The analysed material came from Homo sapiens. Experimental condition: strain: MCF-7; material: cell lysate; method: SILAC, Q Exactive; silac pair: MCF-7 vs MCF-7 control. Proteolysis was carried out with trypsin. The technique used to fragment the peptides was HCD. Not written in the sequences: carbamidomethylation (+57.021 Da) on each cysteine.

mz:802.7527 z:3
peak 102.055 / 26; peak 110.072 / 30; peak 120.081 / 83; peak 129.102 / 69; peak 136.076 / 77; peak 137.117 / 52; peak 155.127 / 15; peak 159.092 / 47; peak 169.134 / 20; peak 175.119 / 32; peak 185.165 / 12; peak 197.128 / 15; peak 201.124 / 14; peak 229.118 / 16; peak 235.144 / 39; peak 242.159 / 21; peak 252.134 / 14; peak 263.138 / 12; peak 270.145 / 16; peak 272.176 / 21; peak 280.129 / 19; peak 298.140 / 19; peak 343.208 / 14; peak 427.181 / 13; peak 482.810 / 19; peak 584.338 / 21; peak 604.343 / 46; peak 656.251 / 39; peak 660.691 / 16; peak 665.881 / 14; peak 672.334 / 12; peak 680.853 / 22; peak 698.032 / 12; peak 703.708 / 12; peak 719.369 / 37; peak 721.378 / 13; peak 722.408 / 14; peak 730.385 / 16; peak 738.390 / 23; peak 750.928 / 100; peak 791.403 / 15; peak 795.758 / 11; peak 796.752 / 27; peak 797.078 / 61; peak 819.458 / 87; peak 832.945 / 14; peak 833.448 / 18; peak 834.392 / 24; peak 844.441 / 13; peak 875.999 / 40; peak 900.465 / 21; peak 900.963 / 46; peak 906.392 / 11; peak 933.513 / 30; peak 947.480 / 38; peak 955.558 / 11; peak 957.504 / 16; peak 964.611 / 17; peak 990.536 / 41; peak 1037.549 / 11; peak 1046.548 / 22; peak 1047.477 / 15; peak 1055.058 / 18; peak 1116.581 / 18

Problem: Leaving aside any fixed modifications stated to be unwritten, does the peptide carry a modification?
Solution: Reportable modification: yes; cyclisation to pyroglutamate on the N-terminus.

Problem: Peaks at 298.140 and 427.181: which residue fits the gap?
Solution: Spacing 129.041 -> glutamate (E), residue mass 129.043.

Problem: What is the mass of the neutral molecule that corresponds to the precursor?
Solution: From (m/z − 1.00728) × 3 we get 2405.236 Da.

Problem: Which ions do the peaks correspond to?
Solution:
102.055 immonium E
110.072 immonium H
175.119 y(1)
201.124 int(VE-CO)
229.118 int(VE)
270.145 a(3)
280.129 b(3)-H2O
298.140 b(3)
427.181 b(4)
604.343 y(5)
656.251 b(6)
665.881 y(11)++
672.334 b(12)-NH3++
680.853 b(12)++
703.708 y(18)+++
719.369 y(6)
721.378 b(13)-H2O++
730.385 b(13)++
750.928 y(13)++
796.752 prec-H2O+++
797.078 prec-NH3+++
819.458 y(14)++
834.392 y(7)
844.441 b(15)++
875.999 y(15)++
906.392 b(8)
933.513 y(16)++
947.480 y(8)
990.536 y(17)++
1046.548 y(9)
1055.058 y(18)++

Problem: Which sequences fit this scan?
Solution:
1. (-17.03)-QSVENDIHGLRKVIDDTNITR (prob. 99%)